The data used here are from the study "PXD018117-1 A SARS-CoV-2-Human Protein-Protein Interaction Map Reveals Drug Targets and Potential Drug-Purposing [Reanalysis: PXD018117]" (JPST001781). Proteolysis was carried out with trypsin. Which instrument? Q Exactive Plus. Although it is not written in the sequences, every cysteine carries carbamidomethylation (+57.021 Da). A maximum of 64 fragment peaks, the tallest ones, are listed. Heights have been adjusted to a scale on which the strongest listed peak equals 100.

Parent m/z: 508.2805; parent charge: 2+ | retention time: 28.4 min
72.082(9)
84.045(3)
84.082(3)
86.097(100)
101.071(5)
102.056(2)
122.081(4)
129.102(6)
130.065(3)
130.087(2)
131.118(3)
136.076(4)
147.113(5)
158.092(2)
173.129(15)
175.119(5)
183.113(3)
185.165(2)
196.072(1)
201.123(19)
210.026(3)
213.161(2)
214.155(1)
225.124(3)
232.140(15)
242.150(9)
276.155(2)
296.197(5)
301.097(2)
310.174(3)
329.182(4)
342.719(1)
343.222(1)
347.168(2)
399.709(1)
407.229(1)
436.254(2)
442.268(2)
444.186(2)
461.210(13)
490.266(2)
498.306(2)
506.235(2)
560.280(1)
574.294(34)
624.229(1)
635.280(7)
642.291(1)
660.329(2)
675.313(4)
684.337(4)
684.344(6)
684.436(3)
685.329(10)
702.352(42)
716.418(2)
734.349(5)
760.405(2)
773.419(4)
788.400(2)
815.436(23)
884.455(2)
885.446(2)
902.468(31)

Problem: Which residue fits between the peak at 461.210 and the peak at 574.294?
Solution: A residue mass of 113.084, that of leucine or isoleucine (L/I), matches the observed gap of 113.084.

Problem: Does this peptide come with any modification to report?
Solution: None to report.

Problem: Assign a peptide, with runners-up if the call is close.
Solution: ISIQLNDGR
Confidence: 99%

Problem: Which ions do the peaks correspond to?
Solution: y1 175.12, y2 232.14, y3 347.17, y4 461.21, y5 574.29, y6 702.35, y7 815.44, y8 902.47, b2 201.12, b4 442.27, y1-NH3 158.09, y4-NH3 444.19, y6-H2O 684.34, y6-NH3 685.33, y7-NH3++ 399.71, y8-H2O 884.46, y8-NH3 885.45, b2-H2O 183.11, b3-H2O 296.20, a2 173.13, int. IQ-CO 214.16, int. IQ 242.15, int. SIQ 329.18, imm(Q-NH3) 84.05, imm(L/I) 86.10, imm(Q) 101.07

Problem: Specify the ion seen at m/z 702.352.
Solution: m/z 702.352 represents y6, namely the last 6 residues (QLNDGR), charge 1+.